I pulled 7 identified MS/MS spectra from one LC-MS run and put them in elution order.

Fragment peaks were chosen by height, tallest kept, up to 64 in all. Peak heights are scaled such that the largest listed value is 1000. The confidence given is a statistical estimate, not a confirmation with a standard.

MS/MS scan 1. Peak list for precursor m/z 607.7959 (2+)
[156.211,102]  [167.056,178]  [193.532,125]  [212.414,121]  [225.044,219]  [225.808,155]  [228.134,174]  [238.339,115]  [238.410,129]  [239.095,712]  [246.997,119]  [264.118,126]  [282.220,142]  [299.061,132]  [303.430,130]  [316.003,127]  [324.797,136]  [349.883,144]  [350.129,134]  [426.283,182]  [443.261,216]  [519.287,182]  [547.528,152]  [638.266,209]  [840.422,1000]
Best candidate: VGAM[Oxidation]PGNEPQAK
Confidence: fairly confident
Also possible: none found
Modified residues: oxidation on M4
Ion assignments:
[156.211,102] [?]  [167.056,178] [?]  [193.532,125] [?]  [212.414,121] [?]  [225.044,219] [?]  [225.808,155] [?]  [228.134,174] [b3]  [238.339,115] [?]  [238.410,129] [?]  [239.095,712] [?]  [246.997,119] [?]  [264.118,126] [?]  [282.220,142] [?]  [299.061,132] [?]  [303.430,130] [?]  [316.003,127] [?]  [324.797,136] [?]  [349.883,144] [?]  [350.129,134] [?]  [426.283,182] [?]  [443.261,216] [y4]  [519.287,182] [?]  [547.528,152] [?]  [638.266,209] [?]  [840.422,1000] [y8]

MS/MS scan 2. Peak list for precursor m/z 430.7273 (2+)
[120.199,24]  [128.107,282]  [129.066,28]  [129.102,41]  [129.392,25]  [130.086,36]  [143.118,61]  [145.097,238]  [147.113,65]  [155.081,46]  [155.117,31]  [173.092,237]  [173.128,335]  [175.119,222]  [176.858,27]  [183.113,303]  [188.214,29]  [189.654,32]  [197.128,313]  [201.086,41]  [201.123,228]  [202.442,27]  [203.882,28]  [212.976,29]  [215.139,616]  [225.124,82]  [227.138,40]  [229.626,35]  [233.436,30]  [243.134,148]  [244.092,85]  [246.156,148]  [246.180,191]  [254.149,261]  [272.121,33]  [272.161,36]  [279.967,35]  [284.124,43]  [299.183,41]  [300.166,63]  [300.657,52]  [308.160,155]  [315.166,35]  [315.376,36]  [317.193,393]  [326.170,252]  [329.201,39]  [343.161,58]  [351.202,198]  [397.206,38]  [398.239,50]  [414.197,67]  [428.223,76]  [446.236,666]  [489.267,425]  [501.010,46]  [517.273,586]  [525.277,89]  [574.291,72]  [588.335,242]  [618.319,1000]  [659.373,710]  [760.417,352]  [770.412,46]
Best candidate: ELTAEAAR
Confidence: confident
Also possible: none found
Modified residues: none
Ion assignments:
[120.199,24] [?]  [128.107,282] [?]  [129.066,28] [?]  [129.102,41] [?]  [129.392,25] [?]  [130.086,36] [?]  [143.118,61] [?]  [145.097,238] [int. TA-CO]  [147.113,65] [?]  [155.081,46] [int. TA-H2O]  [155.117,31] [?]  [173.092,237] [int. TA]  [173.128,335] [?]  [175.119,222] [y1]  [176.858,27] [?]  [183.113,303] [?]  [188.214,29] [?]  [189.654,32] [?]  [197.128,313] [?]  [201.086,41] [int. AE]  [201.123,228] [?]  [202.442,27] [?]  [203.882,28] [?]  [212.976,29] [?]  [215.139,616] [a2]  [225.124,82] [b2-H2O]  [227.138,40] [?]  [229.626,35] [?]  [233.436,30] [?]  [243.134,148] [b2]  [244.092,85] [?]  [246.156,148] [y2]  [246.180,191] [?]  [254.149,261] [?]  [272.121,33] [int. AEA]  [272.161,36] [?]  [279.967,35] [?]  [284.124,43] [?]  [299.183,41] [y3-H2O]  [300.166,63] [y3-NH3]  [300.657,52] [y6-H2O²⁺]  [308.160,155] [?]  [315.166,35] [?]  [315.376,36] [?]  [317.193,393] [y3]  [326.170,252] [b3-H2O]  [329.201,39] [?]  [343.161,58] [int. AEAA]  [351.202,198] [?]  [397.206,38] [b4-H2O]  [398.239,50] [?]  [414.197,67] [?]  [428.223,76] [y4-H2O]  [446.236,666] [y4]  [489.267,425] [?]  [501.010,46] [?]  [517.273,586] [y5]  [525.277,89] [?]  [574.291,72] [?]  [588.335,242] [?]  [618.319,1000] [y6]  [659.373,710] [?]  [760.417,352] [?]  [770.412,46] [?]

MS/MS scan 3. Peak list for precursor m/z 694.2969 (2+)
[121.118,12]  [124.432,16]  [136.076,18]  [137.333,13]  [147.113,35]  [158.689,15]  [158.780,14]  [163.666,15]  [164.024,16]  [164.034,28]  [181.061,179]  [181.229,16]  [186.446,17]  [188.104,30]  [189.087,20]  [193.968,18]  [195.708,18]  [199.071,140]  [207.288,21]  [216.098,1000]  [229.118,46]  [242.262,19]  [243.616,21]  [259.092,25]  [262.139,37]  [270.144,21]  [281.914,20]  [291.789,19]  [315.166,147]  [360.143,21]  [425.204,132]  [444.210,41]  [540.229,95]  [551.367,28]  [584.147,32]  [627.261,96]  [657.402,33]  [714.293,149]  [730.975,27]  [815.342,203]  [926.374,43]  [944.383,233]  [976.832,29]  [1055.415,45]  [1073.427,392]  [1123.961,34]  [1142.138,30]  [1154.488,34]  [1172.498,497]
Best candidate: SQVEETSSDYDK
Confidence: confident
Also possible: none found
Modified residues: none
Ion assignments:
[121.118,12] [?]  [124.432,16] [?]  [136.076,18] [imm. Y]  [137.333,13] [?]  [147.113,35] [y1]  [158.689,15] [?]  [158.780,14] [?]  [163.666,15] [?]  [164.024,16] [?]  [164.034,28] [?]  [181.061,179] [?]  [181.229,16] [?]  [186.446,17] [?]  [188.104,30] [a2]  [189.087,20] [int. TS]  [193.968,18] [?]  [195.708,18] [?]  [199.071,140] [b2-NH3]  [207.288,21] [?]  [216.098,1000] [b2]  [229.118,46] [int. VE]  [242.262,19] [?]  [243.616,21] [?]  [259.092,25] [int. EE]  [262.139,37] [y2]  [270.144,21] [?]  [281.914,20] [?]  [291.789,19] [?]  [315.166,147] [b3]  [360.143,21] [int. EET]  [425.204,132] [y3]  [444.210,41] [b4]  [540.229,95] [y4]  [551.367,28] [?]  [584.147,32] [?]  [627.261,96] [y5]  [657.402,33] [?]  [714.293,149] [y6]  [730.975,27] [?]  [815.342,203] [y7]  [926.374,43] [y8-H2O]  [944.383,233] [y8]  [976.832,29] [?]  [1055.415,45] [y9-H2O]  [1073.427,392] [y9]  [1123.961,34] [?]  [1142.138,30] [?]  [1154.488,34] [y10-H2O]  [1172.498,497] [y10]

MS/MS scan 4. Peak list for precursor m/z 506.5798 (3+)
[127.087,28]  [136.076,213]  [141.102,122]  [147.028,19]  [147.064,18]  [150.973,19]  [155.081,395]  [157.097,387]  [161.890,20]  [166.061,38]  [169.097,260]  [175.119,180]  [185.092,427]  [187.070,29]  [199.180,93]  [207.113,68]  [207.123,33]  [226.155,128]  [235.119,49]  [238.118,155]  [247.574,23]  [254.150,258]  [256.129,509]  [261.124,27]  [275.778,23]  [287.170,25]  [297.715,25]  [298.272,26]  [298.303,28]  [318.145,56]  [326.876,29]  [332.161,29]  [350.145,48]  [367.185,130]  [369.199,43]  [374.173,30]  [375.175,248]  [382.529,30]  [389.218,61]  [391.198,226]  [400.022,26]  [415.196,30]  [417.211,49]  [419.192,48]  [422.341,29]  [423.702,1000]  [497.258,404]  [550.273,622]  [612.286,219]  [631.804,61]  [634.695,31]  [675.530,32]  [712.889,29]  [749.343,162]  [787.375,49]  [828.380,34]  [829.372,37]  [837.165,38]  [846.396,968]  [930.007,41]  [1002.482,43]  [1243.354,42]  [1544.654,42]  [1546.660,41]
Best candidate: SPAYPGVPHDQGHR
Confidence: confident
Also possible: none found
Modified residues: none
Ion assignments:
[127.087,28] [int. PG-CO]  [136.076,213] [imm. Y]  [141.102,122] [int. PA-CO]  [147.028,19] [?]  [147.064,18] [?]  [150.973,19] [?]  [155.081,395] [int. PG]  [157.097,387] [a2]  [161.890,20] [?]  [166.061,38] [?]  [169.097,260] [int. PA]  [175.119,180] [y1]  [185.092,427] [b2]  [187.070,29] [?]  [199.180,93] [?]  [207.113,68] [?]  [207.123,33] [int. PH-CO]  [226.155,128] [?]  [235.119,49] [int. PH]  [238.118,155] [b3-H2O]  [247.574,23] [?]  [254.150,258] [int. PGV]  [256.129,509] [b3]  [261.124,27] [int. YP]  [275.778,23] [?]  [287.170,25] [?]  [297.715,25] [?]  [298.272,26] [?]  [298.303,28] [?]  [318.145,56] [int. YPG]  [326.876,29] [?]  [332.161,29] [int. PAY]  [350.145,48] [int. PHD]  [367.185,130] [?]  [369.199,43] [y3]  [374.173,30] [?]  [375.175,248] [y6²⁺]  [382.529,30] [?]  [389.218,61] [?]  [391.198,226] [a4]  [400.022,26] [?]  [415.196,30] [?]  [417.211,49] [int. YPGV]  [419.192,48] [b4]  [422.341,29] [?]  [423.702,1000] [y7²⁺]  [497.258,404] [y4]  [550.273,622] [y10²⁺]  [612.286,219] [y5]  [631.804,61] [y11²⁺]  [634.695,31] [?]  [675.530,32] [?]  [712.889,29] [?]  [749.343,162] [y6]  [787.375,49] [?]  [828.380,34] [y7-H2O]  [829.372,37] [y7-NH3]  [837.165,38] [?]  [846.396,968] [y7]  [930.007,41] [?]  [1002.482,43] [y9]  [1243.354,42] [?]  [1544.654,42] [?]  [1546.660,41] [?]

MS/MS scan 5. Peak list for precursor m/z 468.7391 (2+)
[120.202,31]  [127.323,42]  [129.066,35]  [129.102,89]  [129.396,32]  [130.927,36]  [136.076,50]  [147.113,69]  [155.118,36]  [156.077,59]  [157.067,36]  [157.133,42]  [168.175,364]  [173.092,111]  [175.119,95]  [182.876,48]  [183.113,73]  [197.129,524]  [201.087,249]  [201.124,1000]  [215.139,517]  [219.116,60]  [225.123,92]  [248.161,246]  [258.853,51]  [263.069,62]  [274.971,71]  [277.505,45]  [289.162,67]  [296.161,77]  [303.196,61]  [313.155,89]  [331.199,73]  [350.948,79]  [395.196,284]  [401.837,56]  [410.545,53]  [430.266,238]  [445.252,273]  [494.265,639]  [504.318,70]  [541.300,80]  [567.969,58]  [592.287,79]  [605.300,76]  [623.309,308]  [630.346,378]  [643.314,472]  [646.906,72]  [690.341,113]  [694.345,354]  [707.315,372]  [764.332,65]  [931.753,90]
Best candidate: ELAEVM[Oxidation]TK
Confidence: confident
Also possible: none found
Modified residues: oxidation on M6
Ion assignments:
[120.202,31] [?]  [127.323,42] [?]  [129.066,35] [?]  [129.102,89] [y1-H2O]  [129.396,32] [?]  [130.927,36] [?]  [136.076,50] [?]  [147.113,69] [y1]  [155.118,36] [?]  [156.077,59] [?]  [157.067,36] [?]  [157.133,42] [?]  [168.175,364] [?]  [173.092,111] [?]  [175.119,95] [?]  [182.876,48] [?]  [183.113,73] [?]  [197.129,524] [?]  [201.087,249] [?]  [201.124,1000] [?]  [215.139,517] [a2]  [219.116,60] [?]  [225.123,92] [b2-H2O]  [248.161,246] [y2]  [258.853,51] [?]  [263.069,62] [?]  [274.971,71] [?]  [277.505,45] [?]  [289.162,67] [?]  [296.161,77] [b3-H2O]  [303.196,61] [?]  [313.155,89] [?]  [331.199,73] [y3-CH4SO]  [350.948,79] [?]  [395.196,284] [y3]  [401.837,56] [?]  [410.545,53] [?]  [430.266,238] [y4-CH4SO]  [445.252,273] [?]  [494.265,639] [y4]  [504.318,70] [?]  [541.300,80] [?]  [567.969,58] [?]  [592.287,79] [?]  [605.300,76] [y5-H2O]  [623.309,308] [y5]  [630.346,378] [y6-CH4SO]  [643.314,472] [?]  [646.906,72] [?]  [690.341,113] [?]  [694.345,354] [y6]  [707.315,372] [?]  [764.332,65] [?]  [931.753,90] [?]

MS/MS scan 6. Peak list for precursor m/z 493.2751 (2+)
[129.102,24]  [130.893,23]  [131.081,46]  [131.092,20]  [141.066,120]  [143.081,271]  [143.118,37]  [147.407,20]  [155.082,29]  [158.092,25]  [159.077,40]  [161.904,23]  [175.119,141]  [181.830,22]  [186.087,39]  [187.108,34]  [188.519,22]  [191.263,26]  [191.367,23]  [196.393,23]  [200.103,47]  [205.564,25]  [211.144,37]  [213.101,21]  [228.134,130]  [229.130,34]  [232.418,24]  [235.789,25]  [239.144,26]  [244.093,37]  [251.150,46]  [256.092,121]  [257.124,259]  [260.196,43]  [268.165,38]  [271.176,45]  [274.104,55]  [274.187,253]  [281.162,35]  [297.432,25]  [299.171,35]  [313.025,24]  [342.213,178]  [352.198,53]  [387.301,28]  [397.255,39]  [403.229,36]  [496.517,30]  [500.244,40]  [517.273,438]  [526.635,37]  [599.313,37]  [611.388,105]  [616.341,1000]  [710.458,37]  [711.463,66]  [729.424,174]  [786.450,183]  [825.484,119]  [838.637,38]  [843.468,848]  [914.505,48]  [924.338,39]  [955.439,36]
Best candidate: AAGGIVNEVR
Confidence: confident
Also possible: none found
Modified residues: none
Ion assignments:
[129.102,24] [?]  [130.893,23] [?]  [131.081,46] [?]  [131.092,20] [?]  [141.066,120] [?]  [143.081,271] [b2]  [143.118,37] [?]  [147.407,20] [?]  [155.082,29] [?]  [158.092,25] [y1-NH3]  [159.077,40] [?]  [161.904,23] [?]  [175.119,141] [y1]  [181.830,22] [?]  [186.087,39] [int. AGG]  [187.108,34] [?]  [188.519,22] [?]  [191.263,26] [?]  [191.367,23] [?]  [196.393,23] [?]  [200.103,47] [b3]  [205.564,25] [?]  [211.144,37] [?]  [213.101,21] [?]  [228.134,130] [int. GGI]  [229.130,34] [a4]  [232.418,24] [?]  [235.789,25] [?]  [239.144,26] [?]  [244.093,37] [int. NE]  [251.150,46] [?]  [256.092,121] [?]  [257.124,259] [b4]  [260.196,43] [?]  [268.165,38] [?]  [271.176,45] [?]  [274.104,55] [?]  [274.187,253] [y2]  [281.162,35] [?]  [297.432,25] [?]  [299.171,35] [int. AGGI]  [313.025,24] [?]  [342.213,178] [?]  [352.198,53] [b5-H2O]  [387.301,28] [?]  [397.255,39] [?]  [403.229,36] [y3]  [496.517,30] [?]  [500.244,40] [y4-NH3]  [517.273,438] [y4]  [526.635,37] [?]  [599.313,37] [y5-NH3]  [611.388,105] [?]  [616.341,1000] [y5]  [710.458,37] [?]  [711.463,66] [?]  [729.424,174] [y6]  [786.450,183] [y7]  [825.484,119] [?]  [838.637,38] [?]  [843.468,848] [y8]  [914.505,48] [y9]  [924.338,39] [?]  [955.439,36] [?]

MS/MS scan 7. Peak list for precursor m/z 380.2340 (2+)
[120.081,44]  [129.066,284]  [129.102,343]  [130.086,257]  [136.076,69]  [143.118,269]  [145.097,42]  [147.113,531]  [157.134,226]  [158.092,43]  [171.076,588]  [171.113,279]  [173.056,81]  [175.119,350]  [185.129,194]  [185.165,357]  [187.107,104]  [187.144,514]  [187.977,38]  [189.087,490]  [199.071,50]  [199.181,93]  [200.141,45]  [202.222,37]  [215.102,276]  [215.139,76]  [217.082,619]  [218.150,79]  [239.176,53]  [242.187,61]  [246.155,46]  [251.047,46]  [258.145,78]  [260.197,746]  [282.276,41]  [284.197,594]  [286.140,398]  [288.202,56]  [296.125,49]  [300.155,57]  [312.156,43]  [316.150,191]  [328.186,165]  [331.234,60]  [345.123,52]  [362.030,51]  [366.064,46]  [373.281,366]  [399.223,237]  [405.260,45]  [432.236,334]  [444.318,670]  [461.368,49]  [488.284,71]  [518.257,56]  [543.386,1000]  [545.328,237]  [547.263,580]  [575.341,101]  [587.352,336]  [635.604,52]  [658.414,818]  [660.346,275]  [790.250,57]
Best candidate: TDVALLK
Confidence: confident
Also possible: none found
Modified residues: none
Ion assignments:
[120.081,44] [?]  [129.066,284] [?]  [129.102,343] [y1-H2O]  [130.086,257] [y1-NH3]  [136.076,69] [?]  [143.118,269] [?]  [145.097,42] [?]  [147.113,531] [y1]  [157.134,226] [?]  [158.092,43] [?]  [171.076,588] [?]  [171.113,279] [?]  [173.056,81] [?]  [175.119,350] [?]  [185.129,194] [?]  [185.165,357] [?]  [187.107,104] [?]  [187.144,514] [?]  [187.977,38] [?]  [189.087,490] [a2]  [199.071,50] [b2-H2O]  [199.181,93] [?]  [200.141,45] [?]  [202.222,37] [?]  [215.102,276] [?]  [215.139,76] [?]  [217.082,619] [b2]  [218.150,79] [?]  [239.176,53] [?]  [242.187,61] [y2-H2O]  [246.155,46] [?]  [251.047,46] [?]  [258.145,78] [?]  [260.197,746] [y2]  [282.276,41] [?]  [284.197,594] [int. VAL]  [286.140,398] [int. DVA]  [288.202,56] [?]  [296.125,49] [?]  [300.155,57] [?]  [312.156,43] [?]  [316.150,191] [b3]  [328.186,165] [?]  [331.234,60] [?]  [345.123,52] [?]  [362.030,51] [?]  [366.064,46] [?]  [373.281,366] [y3]  [399.223,237] [int. DVAL]  [405.260,45] [?]  [432.236,334] [?]  [444.318,670] [y4]  [461.368,49] [?]  [488.284,71] [?]  [518.257,56] [?]  [543.386,1000] [y5]  [545.328,237] [?]  [547.263,580] [?]  [575.341,101] [?]  [587.352,336] [?]  [635.604,52] [?]  [658.414,818] [y6]  [660.346,275] [?]  [790.250,57] [?]

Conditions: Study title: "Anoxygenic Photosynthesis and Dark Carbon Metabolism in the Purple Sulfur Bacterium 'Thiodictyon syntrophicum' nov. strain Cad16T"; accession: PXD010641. The analysed material came from Candidatus Thiodictyon syntrophicum str. Cad16. Sample conditions: strain: Cad16T; genome: GCA_002813775.1; material: cells from in situ dialysis bag culture; medium: autotrophic Pfennig's medium II; setting: Lake Cadagno chemocline, in situ. Digestion: trypsin. MS2 spectra: HCD, acquired on Q Exactive.